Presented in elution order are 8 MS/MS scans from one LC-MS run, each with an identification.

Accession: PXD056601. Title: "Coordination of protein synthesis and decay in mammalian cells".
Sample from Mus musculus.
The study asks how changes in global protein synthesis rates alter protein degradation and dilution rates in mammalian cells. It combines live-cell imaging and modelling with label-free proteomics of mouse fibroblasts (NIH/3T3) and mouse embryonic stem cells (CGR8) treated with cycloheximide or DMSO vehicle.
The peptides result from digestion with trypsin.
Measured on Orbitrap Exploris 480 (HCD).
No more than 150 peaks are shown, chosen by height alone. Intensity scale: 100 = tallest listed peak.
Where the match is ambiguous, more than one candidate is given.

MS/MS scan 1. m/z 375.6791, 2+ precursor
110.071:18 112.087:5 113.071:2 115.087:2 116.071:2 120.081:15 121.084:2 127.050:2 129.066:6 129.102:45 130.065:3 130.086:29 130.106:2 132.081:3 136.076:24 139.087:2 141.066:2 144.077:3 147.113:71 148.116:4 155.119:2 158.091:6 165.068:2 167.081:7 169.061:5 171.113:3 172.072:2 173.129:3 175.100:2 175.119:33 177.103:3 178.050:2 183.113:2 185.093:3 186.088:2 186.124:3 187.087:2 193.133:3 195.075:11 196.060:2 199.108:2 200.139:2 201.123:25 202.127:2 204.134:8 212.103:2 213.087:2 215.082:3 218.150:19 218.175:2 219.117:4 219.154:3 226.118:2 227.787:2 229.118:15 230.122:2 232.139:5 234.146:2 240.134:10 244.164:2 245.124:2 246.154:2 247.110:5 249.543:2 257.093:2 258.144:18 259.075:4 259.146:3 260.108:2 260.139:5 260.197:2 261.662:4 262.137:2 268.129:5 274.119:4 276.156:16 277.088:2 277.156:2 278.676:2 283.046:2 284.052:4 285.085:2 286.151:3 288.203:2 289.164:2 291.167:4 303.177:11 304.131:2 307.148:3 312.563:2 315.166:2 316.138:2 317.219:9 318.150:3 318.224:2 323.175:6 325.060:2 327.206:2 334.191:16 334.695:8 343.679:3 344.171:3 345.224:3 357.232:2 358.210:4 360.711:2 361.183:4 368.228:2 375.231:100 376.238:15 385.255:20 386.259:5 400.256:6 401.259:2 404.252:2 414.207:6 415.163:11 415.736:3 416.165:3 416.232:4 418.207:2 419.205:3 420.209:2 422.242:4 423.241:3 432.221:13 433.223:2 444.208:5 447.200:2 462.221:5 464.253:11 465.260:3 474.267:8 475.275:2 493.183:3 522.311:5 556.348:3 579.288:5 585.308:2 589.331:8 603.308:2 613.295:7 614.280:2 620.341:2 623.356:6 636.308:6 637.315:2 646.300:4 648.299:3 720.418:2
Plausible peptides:
#1 NGFEGAR (fairly high, 90%)
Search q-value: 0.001; Organism: Mus musculus
Fragment annotation: 175.119 -> y1; 120.081 -> imm. F; 432.221 -> y4; 303.177 -> y3; 158.091 -> y1-NH3; 414.207 -> y4-H2O; 636.308 -> y6; 579.288 -> y5; 112.087 -> imm. R-NH3; 144.077 -> a2; 286.151 -> y3-NH3; 433.223 -> y4 13C; 172.072 -> b2; 246.154 -> y2; 121.084 -> imm. F 13C; 637.315 -> y6 13C

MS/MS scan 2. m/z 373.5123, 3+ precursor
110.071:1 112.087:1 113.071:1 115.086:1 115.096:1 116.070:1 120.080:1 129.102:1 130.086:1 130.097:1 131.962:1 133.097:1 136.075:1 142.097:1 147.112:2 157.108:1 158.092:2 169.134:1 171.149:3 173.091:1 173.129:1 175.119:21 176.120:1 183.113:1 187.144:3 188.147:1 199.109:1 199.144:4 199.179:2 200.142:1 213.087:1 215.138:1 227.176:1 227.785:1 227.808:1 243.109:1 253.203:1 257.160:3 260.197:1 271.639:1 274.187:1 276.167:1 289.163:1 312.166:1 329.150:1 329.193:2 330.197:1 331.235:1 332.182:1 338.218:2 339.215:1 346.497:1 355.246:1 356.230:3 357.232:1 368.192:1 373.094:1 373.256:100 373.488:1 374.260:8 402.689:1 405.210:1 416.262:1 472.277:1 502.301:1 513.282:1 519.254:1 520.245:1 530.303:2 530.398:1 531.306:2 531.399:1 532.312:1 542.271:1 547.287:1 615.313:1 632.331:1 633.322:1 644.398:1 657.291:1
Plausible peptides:
#1 SQVFDHETR (high, 99%)
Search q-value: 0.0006; Organism: Mus musculus
Fragment annotation: 175.119 -> y1; 158.092 -> y1-NH3; 542.271 -> y4; 276.167 -> y2; 110.071 -> imm. H; 176.120 -> y1 13C; 120.080 -> imm. F; 402.689 -> y6++; 405.210 -> y3; 112.087 -> imm. R-NH3; 329.150 -> y5++; 657.291 -> y5; 157.108 -> y1-H2O; 271.639 -> y4++

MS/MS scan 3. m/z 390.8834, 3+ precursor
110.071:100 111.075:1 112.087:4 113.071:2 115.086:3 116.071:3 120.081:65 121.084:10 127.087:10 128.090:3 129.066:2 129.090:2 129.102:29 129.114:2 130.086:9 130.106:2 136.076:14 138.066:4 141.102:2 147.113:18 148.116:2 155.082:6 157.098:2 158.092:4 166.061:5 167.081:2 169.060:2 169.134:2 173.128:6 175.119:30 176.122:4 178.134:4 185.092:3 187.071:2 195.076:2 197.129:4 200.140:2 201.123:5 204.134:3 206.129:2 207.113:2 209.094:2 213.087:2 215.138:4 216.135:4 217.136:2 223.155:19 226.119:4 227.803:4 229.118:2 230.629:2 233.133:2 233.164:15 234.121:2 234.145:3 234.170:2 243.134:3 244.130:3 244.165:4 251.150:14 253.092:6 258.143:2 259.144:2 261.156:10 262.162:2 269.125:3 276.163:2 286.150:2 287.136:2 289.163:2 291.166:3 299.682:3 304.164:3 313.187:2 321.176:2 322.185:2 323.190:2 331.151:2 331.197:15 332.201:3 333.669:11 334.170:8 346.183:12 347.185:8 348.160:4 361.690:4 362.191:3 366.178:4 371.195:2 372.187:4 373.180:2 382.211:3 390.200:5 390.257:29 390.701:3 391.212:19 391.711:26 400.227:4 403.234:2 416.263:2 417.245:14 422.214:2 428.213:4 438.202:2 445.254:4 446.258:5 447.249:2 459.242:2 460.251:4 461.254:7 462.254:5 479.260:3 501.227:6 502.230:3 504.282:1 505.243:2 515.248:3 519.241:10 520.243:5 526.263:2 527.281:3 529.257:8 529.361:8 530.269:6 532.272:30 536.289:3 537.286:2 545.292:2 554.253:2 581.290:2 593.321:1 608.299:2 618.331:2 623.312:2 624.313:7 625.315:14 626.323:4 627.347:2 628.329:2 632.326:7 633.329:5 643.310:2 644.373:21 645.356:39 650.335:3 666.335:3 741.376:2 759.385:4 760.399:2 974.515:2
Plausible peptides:
#1 VPSKDVVDPSK (fairly high, 90%)
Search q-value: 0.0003; Organism: Mus musculus
Fragment annotation: 129.102 -> y1-H2O; 147.113 -> y1; 331.197 -> y3; 130.086 -> y1-NH3; 216.135 -> y2-H2O; 460.251 -> b9-H2O++; 759.385 -> y7; 428.213 -> y4-H2O; 197.129 -> b2; 234.145 -> y2; 527.281 -> b5; 536.289 -> y10++; 332.201 -> y3 13C; 741.376 -> y7-H2O; 974.515 -> y9; 130.106 -> y1-H2O 13C; 313.187 -> y3-H2O; 545.292 -> y5; 169.134 -> a2; 148.116 -> y1 13C; 371.195 -> y7-H2O++; 157.098 -> y3-H2O++

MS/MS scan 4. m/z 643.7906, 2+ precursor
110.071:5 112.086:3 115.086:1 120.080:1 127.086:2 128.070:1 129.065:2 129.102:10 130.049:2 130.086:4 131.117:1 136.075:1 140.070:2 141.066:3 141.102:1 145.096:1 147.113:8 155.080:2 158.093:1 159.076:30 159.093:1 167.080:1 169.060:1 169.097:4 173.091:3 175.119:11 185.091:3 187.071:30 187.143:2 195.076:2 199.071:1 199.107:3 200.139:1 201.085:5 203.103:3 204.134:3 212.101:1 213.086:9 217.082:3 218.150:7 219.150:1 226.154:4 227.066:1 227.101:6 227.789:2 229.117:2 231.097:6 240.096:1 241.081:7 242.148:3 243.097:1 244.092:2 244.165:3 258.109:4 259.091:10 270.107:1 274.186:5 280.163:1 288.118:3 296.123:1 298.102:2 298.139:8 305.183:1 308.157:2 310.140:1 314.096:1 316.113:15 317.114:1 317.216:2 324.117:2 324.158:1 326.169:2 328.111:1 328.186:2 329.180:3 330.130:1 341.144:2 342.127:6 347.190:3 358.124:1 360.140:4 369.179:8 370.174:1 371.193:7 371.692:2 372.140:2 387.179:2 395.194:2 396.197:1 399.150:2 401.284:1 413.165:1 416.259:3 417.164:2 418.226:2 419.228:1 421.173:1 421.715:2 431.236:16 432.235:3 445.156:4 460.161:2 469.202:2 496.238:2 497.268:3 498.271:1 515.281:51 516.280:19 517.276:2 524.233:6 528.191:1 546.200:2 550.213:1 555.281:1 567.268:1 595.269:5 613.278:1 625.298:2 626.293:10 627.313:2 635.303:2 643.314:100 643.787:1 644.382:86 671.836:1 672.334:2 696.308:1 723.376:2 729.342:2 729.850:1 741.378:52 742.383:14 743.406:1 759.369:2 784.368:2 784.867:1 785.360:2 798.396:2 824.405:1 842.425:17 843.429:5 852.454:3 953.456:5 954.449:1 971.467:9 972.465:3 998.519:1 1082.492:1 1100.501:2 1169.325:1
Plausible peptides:
#1 DAEETPEPAEAK (high, 99%)
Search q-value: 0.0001; Organism: Mus musculus
Fragment annotation: 741.378 -> y7; 515.281 -> y5; 187.071 -> b2; 159.076 -> a2; 516.280 -> y5 13C; 842.425 -> y8; 316.113 -> b3; 742.383 -> y7 13C; 259.091 -> EE internal; 129.102 -> y1-H2O; 213.086 -> ET-H2O internal; 971.467 -> y9; 298.139 -> EPA internal; 369.179 -> PAEA internal; 147.113 -> y1; 218.150 -> y2; 241.081 -> EE-H2O internal; 371.193 -> y7++; 231.097 -> ET internal; 524.233 -> PEPAE internal; 227.101 -> PE internal; 342.127 -> EET-H2O internal; 843.429 -> y8 13C; 201.085 -> AE internal; 953.456 -> y9-H2O; 595.269 -> PEPAEA internal; 360.140 -> EET internal; 445.156 -> b4; 130.086 -> y1-NH3; 169.097 -> PA internal; 972.465 -> y9 13C; 173.091 -> AE-CO internal; 203.103 -> ET-CO internal; 329.180 -> y3-H2O; 199.107 -> TP internal; 347.190 -> y3; 288.118 -> a3; 497.268 -> y5-H2O; 546.200 -> b5; 298.102 -> b3-H2O; 1100.501 -> y10; 418.226 -> y4; 371.692 -> y7++ 13C; 417.164 -> a4; 421.715 -> y8++; 395.194 -> PEPA internal; 1082.492 -> y10-H2O; 528.191 -> b5-H2O; 824.405 -> y8-H2O; 643.787 -> parent++; 200.139 -> y2-H2O; 169.060 -> b2-H2O; 141.102 -> PA-CO internal; 330.130 -> AEE internal; 498.271 -> y5-H2O 13C; 419.228 -> y4 13C; 317.114 -> b3 13C

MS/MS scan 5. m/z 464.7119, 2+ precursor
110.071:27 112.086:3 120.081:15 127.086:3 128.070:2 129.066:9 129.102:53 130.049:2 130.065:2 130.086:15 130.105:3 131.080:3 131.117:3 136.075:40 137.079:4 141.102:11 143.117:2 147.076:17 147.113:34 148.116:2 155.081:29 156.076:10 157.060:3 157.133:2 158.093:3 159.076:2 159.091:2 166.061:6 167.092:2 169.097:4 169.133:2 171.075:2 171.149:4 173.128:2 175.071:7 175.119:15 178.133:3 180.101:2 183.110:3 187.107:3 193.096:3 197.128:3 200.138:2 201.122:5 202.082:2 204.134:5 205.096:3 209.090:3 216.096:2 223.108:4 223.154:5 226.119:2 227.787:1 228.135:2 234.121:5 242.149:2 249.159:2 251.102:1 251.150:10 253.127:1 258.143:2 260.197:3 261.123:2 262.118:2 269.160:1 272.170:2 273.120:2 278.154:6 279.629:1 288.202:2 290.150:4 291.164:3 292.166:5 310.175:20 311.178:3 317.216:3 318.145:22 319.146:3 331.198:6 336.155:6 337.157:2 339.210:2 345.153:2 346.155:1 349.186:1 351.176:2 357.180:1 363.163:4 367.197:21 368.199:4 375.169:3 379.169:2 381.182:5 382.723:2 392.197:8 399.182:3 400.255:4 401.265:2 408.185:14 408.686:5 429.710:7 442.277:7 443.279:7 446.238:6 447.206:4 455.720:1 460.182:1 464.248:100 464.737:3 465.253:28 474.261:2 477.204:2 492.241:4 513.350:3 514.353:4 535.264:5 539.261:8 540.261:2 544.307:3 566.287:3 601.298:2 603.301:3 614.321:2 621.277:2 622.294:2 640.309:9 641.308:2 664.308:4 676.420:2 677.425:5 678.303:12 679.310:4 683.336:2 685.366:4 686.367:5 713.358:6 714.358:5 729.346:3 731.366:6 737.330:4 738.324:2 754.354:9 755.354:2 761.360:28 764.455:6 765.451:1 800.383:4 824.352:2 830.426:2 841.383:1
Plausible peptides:
#1 SSNTFNMK (high, 99%)
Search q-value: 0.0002; Organism: Mus musculus
Fragment annotation: 129.102 -> y1-H2O; 147.113 -> y1; 147.076 -> a2; 130.086 -> y1-NH3; 120.081 -> imm. F; 754.354 -> y6; 640.309 -> y5; 539.261 -> y4; 392.197 -> y3; 175.071 -> b2; 278.154 -> y2; 737.330 -> y6-NH3; 375.169 -> y3-NH3; 157.060 -> b2-H2O; 755.354 -> y6 13C; 540.261 -> y4 13C; 641.308 -> y5 13C; 622.294 -> y5-H2O; 261.123 -> a3; 824.352 -> y7-NH3; 148.116 -> y1 13C; 841.383 -> y7

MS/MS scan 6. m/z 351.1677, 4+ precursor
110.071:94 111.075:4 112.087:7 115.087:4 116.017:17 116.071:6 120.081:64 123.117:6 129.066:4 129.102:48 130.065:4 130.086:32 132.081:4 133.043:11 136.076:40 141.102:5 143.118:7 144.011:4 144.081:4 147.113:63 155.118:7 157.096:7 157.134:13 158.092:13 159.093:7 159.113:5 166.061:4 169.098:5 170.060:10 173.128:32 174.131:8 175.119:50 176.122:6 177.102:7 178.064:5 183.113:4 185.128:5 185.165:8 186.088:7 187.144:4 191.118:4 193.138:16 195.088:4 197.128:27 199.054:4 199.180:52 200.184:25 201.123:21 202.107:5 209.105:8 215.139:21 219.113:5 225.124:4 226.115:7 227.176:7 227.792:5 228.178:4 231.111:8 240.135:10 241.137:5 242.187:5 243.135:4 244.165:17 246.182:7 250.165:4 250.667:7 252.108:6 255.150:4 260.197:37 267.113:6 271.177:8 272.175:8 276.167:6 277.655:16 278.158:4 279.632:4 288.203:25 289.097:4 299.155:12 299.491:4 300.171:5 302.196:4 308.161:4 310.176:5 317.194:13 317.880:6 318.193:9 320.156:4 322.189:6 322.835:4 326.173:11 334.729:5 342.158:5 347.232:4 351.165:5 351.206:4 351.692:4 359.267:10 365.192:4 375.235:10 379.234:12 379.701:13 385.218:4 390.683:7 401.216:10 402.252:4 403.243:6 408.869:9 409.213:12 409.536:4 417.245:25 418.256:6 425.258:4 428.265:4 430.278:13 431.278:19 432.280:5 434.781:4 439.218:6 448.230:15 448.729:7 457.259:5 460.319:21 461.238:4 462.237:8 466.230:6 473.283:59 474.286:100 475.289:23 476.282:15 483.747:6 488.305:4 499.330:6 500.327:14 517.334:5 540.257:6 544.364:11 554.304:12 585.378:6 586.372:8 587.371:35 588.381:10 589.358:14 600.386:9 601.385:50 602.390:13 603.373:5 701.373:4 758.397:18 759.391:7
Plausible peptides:
#1 C(cam)QFAHGFHELR (high, 99%)
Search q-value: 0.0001; Organism: Mus musculus
Fragment annotation: 110.071 -> imm. H; 120.081 -> imm. F; 175.119 -> y1; 288.203 -> y2; 417.245 -> y3; 758.397 -> y6; 277.655 -> y4++; 448.230 -> y7++; 379.701 -> y6++; 158.092 -> y1-NH3; 299.155 -> y7+++; 554.304 -> y4; 133.043 -> a1; 271.177 -> y2-NH3; 448.729 -> y7++ 13C; 112.087 -> imm. R-NH3; 176.122 -> y1 13C; 483.747 -> y8++; 351.165 -> parent++++; 342.158 -> HGF internal; 701.373 -> y5; 289.097 -> b2; 299.491 -> y7+++ 13C; 322.835 -> y8+++; 111.075 -> imm. H 13C; 278.158 -> y4++ 13C

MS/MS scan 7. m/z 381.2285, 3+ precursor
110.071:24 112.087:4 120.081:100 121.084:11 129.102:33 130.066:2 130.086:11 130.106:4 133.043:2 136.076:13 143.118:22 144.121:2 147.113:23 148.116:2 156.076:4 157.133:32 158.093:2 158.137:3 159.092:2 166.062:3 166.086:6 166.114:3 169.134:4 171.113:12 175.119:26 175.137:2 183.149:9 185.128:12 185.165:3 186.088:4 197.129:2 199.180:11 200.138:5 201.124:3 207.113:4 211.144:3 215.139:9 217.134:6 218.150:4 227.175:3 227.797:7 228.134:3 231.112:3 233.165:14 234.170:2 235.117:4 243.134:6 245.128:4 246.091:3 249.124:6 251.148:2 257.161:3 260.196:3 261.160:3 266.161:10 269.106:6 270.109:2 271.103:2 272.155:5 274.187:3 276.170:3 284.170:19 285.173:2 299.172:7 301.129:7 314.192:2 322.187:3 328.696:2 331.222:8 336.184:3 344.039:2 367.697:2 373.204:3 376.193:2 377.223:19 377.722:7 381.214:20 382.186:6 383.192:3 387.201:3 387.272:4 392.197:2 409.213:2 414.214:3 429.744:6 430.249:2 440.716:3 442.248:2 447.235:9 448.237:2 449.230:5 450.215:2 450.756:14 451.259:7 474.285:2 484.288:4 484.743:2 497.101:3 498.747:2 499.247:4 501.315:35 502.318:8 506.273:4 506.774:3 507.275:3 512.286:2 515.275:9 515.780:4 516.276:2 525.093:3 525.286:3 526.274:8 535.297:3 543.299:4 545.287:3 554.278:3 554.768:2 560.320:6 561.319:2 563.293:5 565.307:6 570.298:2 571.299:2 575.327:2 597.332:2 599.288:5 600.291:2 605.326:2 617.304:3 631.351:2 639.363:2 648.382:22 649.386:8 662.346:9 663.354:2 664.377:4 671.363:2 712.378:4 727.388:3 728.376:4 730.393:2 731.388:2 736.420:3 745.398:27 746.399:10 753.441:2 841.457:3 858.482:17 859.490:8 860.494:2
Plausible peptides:
#1 VAILGQLYHK (high, 99%)
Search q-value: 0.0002; Organism: Mus musculus
Fragment annotation: 129.102 -> y1-H2O; 745.398 -> y6; 110.071 -> imm. H; 147.113 -> y1; 143.118 -> a2; 284.170 -> y2; 858.482 -> y7; 136.076 -> imm. Y; 171.113 -> b2; 130.086 -> y1-NH3; 266.161 -> y2-H2O; 746.399 -> y6 13C; 447.235 -> y3; 859.490 -> y7 13C; 299.172 -> LGQ internal; 560.320 -> y4; 429.744 -> y7++; 728.376 -> y6-NH3; 130.106 -> y1-H2O 13C; 373.204 -> y6++; 414.214 -> LYH internal; 841.457 -> y7-NH3; 430.249 -> y7++ 13C; 148.116 -> y1 13C; 860.494 -> y7 13C2; 144.121 -> a2 13C; 448.237 -> y3 13C; 561.319 -> y4 13C; 285.173 -> y2 13C

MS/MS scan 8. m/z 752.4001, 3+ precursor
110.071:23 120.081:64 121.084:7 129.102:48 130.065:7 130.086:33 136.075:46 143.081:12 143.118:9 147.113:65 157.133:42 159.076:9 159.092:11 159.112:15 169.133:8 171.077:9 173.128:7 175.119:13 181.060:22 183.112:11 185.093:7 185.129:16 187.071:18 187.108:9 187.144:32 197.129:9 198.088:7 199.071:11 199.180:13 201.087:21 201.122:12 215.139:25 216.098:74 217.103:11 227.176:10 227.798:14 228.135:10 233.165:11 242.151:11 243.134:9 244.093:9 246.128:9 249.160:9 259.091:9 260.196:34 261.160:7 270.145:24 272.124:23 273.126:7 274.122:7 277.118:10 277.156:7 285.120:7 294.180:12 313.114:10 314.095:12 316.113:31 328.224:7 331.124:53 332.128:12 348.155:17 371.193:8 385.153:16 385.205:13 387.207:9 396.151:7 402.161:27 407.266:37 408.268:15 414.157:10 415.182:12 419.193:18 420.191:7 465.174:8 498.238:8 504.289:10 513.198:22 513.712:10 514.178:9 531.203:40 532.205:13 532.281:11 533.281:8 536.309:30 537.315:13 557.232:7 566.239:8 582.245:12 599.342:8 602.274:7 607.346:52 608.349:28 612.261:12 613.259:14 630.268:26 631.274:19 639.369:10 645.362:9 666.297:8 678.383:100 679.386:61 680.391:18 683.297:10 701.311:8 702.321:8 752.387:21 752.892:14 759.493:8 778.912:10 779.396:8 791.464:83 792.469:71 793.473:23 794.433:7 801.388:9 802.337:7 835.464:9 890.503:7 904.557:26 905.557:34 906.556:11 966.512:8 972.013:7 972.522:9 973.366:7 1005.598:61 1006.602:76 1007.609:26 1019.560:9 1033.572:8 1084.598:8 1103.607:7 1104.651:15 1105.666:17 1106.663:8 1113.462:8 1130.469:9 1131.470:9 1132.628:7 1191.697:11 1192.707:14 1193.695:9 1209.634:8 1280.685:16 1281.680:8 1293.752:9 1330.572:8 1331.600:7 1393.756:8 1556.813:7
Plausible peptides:
#1 ALQC(cam)LLYLADKETIESLFK (fairly high, 85%)
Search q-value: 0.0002; Organism: Mus musculus
Fragment annotation: 147.113 -> y1; 120.081 -> imm. F; 129.102 -> y1-H2O; 136.075 -> imm. Y; 157.133 -> a2; 407.266 -> y3; 130.086 -> y1-NH3; 1280.685 -> y11; 185.129 -> b2; 408.268 -> y3 13C; 294.180 -> y2; 778.912 -> y13++; 835.464 -> y14++; 972.522 -> b17-H2O++; 645.362 -> b11++; 1281.680 -> y11 13C; 1393.756 -> y12; 966.512 -> y8; 1209.634 -> y10; 277.156 -> y2-NH3; 121.084 -> imm. F 13C; 972.013 -> y16++; 1556.813 -> y13
Likely co-fragmented peptide: SQDAEVGDGTTSVTLLAAEFLK (3+), giving 216.098 -> b2; 260.196 -> y2; 331.124 -> b3; 402.161 -> b4; 531.203 -> b5; 536.309 -> y4; 607.346 -> y5; 678.383 -> y6; 791.464 -> y7; 904.557 -> y8; 1005.598 -> y9; 1191.697 -> y11